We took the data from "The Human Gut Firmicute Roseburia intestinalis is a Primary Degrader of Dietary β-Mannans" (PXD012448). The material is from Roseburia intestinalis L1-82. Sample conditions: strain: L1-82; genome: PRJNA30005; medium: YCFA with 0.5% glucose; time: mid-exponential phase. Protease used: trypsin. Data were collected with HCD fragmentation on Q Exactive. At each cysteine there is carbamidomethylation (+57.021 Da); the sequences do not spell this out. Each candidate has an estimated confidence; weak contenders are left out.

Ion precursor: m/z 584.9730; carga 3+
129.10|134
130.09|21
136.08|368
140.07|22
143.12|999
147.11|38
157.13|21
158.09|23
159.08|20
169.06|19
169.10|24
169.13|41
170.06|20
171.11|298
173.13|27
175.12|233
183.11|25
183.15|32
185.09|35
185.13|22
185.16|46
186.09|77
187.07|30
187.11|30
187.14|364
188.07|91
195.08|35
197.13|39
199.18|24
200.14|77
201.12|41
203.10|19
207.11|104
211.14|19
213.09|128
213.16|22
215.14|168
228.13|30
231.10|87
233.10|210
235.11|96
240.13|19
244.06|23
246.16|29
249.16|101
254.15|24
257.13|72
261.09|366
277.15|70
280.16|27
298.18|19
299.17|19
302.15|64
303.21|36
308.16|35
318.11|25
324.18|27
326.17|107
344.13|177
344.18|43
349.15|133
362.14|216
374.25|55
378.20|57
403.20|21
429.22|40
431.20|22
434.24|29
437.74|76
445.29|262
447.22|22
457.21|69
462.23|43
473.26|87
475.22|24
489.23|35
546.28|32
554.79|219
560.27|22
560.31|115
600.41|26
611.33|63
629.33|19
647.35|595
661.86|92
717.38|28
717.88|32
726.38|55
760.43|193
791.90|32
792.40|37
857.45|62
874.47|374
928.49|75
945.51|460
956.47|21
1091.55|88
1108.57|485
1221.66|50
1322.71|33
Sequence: GIMETIYANISDAAKR - 99%
Calculated monoisotopic mass: 1751.8876 Da; Precursor mass error: +5.4 ppm; Intensity explained: 87%; Species: Roseburia intestinalis; Order not fixed by the main ion series: G1-I2
Peak labels: 136.08 [immonium Y]; 143.12 [a(2)]; 158.09 [y(1)-NH3]; 159.08 [internal DA-CO]; 171.11 [b(2)]; 173.13 [internal IS-CO]; 175.12 [y(1)]; 183.11 [internal IS-H2O]; 186.09 [internal AN]; 187.07 [internal DA]; 187.14 [internal TI-CO]; 197.13 [internal TI-H2O]; 200.14 [internal AK]; 201.12 [internal IS]; 203.10 [internal ET-CO]; 207.11 [internal YA-CO]; 213.09 [internal ET-H2O]; 215.14 [internal TI]; 228.13 [internal NI]; 231.10 [internal ET]; 233.10 [internal ME-CO]; 235.11 [internal YA]; 249.16 [internal IY-CO]; 261.09 [internal ME]; 277.15 [internal IY]; 299.17 [internal ANI]; 302.15 [b(3)]; 303.21 [y(2)]; 324.18 [y(6) 2+]; 326.17 [internal ETI-H2O]; 344.13 [internal MET-H2O]; 344.18 [internal ETI]; 349.15 [internal YAN]; 362.14 [internal MET]; 374.25 [y(3)]; 378.20 [internal TIY]; 403.20 [a(4)]; 431.20 [b(4)]; 437.74 [y(8) 2+]; 445.29 [y(4)]; 462.23 [internal IYAN]; 473.26 [y(9) 2+]; 475.22 [internal IMET]; 546.28 [y(10)-NH3 2+]; 554.79 [y(10) 2+]; 560.31 [y(5)]; 611.33 [y(11) 2+]; 629.33 [y(6)-H2O]; 647.35 [y(6)]; 661.86 [y(12) 2+]; 717.38 [y(13)-H2O 2+]; 717.88 [y(13)-H2O 2+ 13C]; 726.38 [y(13) 2+]; 760.43 [y(7)]; 791.90 [y(14) 2+]; 792.40 [y(14) 2+ 13C]; 857.45 [y(8)-NH3]; 874.47 [y(8)]; 928.49 [y(9)-NH3]; 945.51 [y(9)]; 1091.55 [y(10)-NH3]; 1108.57 [y(10)]; 1221.66 [y(11)]; 1322.71 [y(12)]